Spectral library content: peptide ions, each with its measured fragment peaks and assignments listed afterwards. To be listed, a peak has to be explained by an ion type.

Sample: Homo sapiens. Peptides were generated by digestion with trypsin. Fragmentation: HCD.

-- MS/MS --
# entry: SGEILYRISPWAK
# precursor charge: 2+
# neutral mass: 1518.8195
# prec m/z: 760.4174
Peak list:
[102.055:15] (imm. E)
[129.103:85] (y1-H2O+)
[130.086:58] (y1-NH3+)
[136.076:17] (imm. Y)
[145.061:26] (b2+)
[147.113:100] (y1+)
[200.140:14] (y2-H2O+)
[201.124:22] (y2-NH3+)
[215.140:17] (int. EI-CO)
[218.150:86] (y2+)
[225.124:18] (int. EI-H2O)
[243.134:24] (int. EI)
[256.145:17] (int. PW-CO)
[274.103:78] (b3+)
[284.139:26] (int. PW)
[355.177:14] (int. PWA)
[359.195:14] (a4+)
[387.190:25] (b4+)
[501.281:64] (y4+)
[588.317:20] (y5+)
[623.871:33] (y10++)
[751.908:15] (prec-NH3++)
[819.437:19] (b7+)
[932.518:14] (b8+)
[1001.555:13] (b9-H2O+)
[1003.540:14] (y8-NH3+)
[1019.553:59] (b9+)
[1020.558:72] (y8+)
[1133.652:30] (y9+)
[1302.682:37] (b11+)
[1373.725:44] (b12+)
Assignment confidence: 99%